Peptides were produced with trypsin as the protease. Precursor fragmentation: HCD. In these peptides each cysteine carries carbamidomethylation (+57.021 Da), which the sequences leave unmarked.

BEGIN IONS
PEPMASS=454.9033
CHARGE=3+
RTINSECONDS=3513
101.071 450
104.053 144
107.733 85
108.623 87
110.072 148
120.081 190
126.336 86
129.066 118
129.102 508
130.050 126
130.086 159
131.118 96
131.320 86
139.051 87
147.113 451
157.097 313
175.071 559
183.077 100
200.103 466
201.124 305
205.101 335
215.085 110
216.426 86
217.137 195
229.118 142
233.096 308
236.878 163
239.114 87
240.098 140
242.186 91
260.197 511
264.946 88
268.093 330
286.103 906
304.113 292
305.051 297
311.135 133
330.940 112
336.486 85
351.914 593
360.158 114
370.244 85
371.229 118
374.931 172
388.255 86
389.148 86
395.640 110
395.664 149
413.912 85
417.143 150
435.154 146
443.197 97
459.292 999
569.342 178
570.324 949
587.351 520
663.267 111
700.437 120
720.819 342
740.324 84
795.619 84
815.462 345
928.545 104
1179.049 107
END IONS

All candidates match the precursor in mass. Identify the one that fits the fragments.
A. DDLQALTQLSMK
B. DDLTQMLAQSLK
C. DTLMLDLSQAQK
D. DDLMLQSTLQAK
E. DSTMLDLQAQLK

The answer is E.

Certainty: 0.99
Interpreted peaks: 101.071 is imm(Q), 104.053 is imm(M), 129.102 is y1-H2O, 130.086 is y1-NH3, 147.113 is y1, 175.071 is a2, 200.103 is internal QA, 201.124 is internal LD-CO, 205.101 is internal TM-CO, 215.085 is internal TM-H2O, 229.118 is internal LD, 233.096 is internal TM, 242.186 is y2-H2O, 260.197 is y2, 286.103 is b3-H2O, 304.113 is b3, 360.158 is internal MLD, 370.244 is y3-H2O, 371.229 is y3-NH3, 388.255 is y3, 417.143 is b4-H2O, 435.154 is b4, 459.292 is y4, 570.324 is y5-NH3, 587.351 is y5, 663.267 is b6, 700.437 is y6, 815.462 is y7, 928.545 is y8